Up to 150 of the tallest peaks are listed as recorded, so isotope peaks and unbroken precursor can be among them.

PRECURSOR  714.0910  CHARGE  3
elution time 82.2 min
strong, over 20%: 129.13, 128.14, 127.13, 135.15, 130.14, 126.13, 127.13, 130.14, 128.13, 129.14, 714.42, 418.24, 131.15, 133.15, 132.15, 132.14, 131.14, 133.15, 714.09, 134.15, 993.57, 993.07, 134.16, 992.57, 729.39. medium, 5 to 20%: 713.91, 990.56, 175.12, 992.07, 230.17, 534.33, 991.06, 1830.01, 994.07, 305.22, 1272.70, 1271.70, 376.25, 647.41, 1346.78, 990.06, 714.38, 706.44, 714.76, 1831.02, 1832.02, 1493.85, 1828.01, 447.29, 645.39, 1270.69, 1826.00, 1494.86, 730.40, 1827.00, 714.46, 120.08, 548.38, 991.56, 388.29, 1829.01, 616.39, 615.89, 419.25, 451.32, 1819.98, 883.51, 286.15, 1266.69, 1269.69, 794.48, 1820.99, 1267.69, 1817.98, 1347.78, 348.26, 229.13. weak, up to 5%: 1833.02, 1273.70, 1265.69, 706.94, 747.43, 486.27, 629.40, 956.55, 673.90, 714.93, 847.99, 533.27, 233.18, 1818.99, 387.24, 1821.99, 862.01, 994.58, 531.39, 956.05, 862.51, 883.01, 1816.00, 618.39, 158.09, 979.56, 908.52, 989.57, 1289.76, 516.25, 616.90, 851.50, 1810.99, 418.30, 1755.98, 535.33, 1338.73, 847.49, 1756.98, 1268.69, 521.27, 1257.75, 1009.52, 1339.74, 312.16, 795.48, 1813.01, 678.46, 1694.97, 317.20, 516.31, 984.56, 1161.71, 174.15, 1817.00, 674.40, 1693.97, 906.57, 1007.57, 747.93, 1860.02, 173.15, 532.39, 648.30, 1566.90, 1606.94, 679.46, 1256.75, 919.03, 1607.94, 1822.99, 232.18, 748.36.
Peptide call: [TMTpro]-AASIFGGAK[TMTpro]PVDTAAR
Reliability: confident
Modified residues: a TMTpro tag on the N-terminus and a TMTpro tag on K9
Precursor error: +10.0 ppm
Cleavages seen: 13 of 15
Species: Mus musculus
Measured neutral mass: 2139.251 Da
Order taken from the database: P10-V11
Fragment assignments: Imm-F 120.08, reporter 126.13, reporter 127.13, reporter 127.13, reporter 128.13, reporter 128.14, reporter 129.13, reporter 129.14, reporter 130.14, reporter 130.14, reporter 131.14, reporter 131.15, reporter 132.14, reporter 132.15, reporter 133.15, reporter 133.15, reporter 134.15, reporter 134.16, reporter 135.15, y1-NH3 158.09, y1 175.12, y2-NH3 229.13, tag ion 305.22, int(PVD) 312.16, y3 317.20, a1 348.26, b1 376.25, y4 418.24, y4 13C 419.25, b2 447.29, y5-NH3 516.25, b3-H2O 516.31, y5 533.27, b3 534.33, b3 13C 535.33, int(GGAK[TMTpro]) 618.39, b4-H2O 629.40, b4 647.41, y11²⁺ 673.90, y11²⁺ 13C 674.40, b9²⁺ 706.44, b9²⁺ 13C 706.94, prec³⁺ 714.09, prec³⁺ 13C 714.42, prec³⁺ 13C2 714.76, y7 729.39, y7 13C 730.40, y12²⁺ 747.43, y12²⁺ 13C 747.93, b5 794.48, b5 13C 795.48, y14²⁺ 847.49, y14²⁺ 13C 847.99, b6 851.50, b12²⁺ 862.01, b12²⁺ 13C 862.51, y15²⁺ 883.01, y15²⁺ 13C 883.51, b7 908.52, b8 979.56, y8 1161.71, y10 1289.76, y11 1346.78, y11 13C 1347.78, y12 1493.85, y12 13C 1494.86, y13 1606.94, y13 13C 1607.94, y14 1693.97, y14 13C 1694.97

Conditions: In terms of species, the sample is from Mus musculus. The sample: run type: fraction series; material: neocortex; fraction: basic pH fraction 30. Protease: trypsin. MS/MS on Orbitrap Exploris 480, fragmentation by HCD.